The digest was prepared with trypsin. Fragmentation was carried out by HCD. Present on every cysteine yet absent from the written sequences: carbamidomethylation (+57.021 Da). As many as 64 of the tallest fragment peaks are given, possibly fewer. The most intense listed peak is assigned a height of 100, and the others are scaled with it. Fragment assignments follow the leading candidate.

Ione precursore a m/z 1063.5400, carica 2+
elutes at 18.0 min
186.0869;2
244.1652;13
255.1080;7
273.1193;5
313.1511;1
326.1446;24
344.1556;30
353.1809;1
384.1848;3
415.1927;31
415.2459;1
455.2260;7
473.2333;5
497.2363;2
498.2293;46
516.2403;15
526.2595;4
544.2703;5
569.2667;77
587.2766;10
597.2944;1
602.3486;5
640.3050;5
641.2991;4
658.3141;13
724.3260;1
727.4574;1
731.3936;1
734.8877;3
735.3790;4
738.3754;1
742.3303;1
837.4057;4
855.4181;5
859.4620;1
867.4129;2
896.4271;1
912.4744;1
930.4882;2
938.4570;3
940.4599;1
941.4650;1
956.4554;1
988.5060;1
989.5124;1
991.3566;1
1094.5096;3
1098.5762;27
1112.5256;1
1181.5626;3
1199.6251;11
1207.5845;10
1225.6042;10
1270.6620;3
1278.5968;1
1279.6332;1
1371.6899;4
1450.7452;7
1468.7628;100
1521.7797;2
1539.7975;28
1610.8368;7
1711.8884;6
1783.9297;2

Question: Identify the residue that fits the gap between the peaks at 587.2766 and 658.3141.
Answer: Gap of 71.0375 observed, consistent with residue mass 71.0371 for alanine (A).

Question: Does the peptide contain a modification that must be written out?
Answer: Affirmative: carbamylation on the N-terminus.

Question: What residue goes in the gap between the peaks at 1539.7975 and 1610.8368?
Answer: Difference 71.0393, in line with alanine (A) (residue mass 71.0371).

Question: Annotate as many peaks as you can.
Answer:
* 244.1652 = y2
* 602.3486 = y6
* 731.3936 = y7
* 930.4882 = y9
* 1098.5762 = y11
* 1199.6251 = y12
* 1270.6620 = y13
* 1468.7628 = y15
* 734.8877 = y15++
* 1539.7975 = y16
* 1610.8368 = y17
* 1711.8884 = y18
* 186.0869 = b2
* 273.1193 = b3
* 344.1556 = b4
* 415.1927 = b5
* 516.2403 = b6
* 587.2766 = b7
* 658.3141 = b8
* 912.4744 = y9-H2O
* 1450.7452 = y15-H2O
* 1521.7797 = y16-H2O
* 255.1080 = b3-H2O
* 326.1446 = b4-H2O
* 498.2293 = b6-H2O
* 569.2667 = b7-H2O
* 640.3050 = b8-H2O
* 497.2363 = internal-PAAQE

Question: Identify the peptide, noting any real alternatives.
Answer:
1. (carb)-AASAATAAPTATPAAQESGTIPK: 0.99

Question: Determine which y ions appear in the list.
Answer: y2, y6, y7, y9, y11, y12, y13, y15, y16, y17 and y18.

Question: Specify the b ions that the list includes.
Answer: b2, b3, b4, b5, b6, b7 and b8.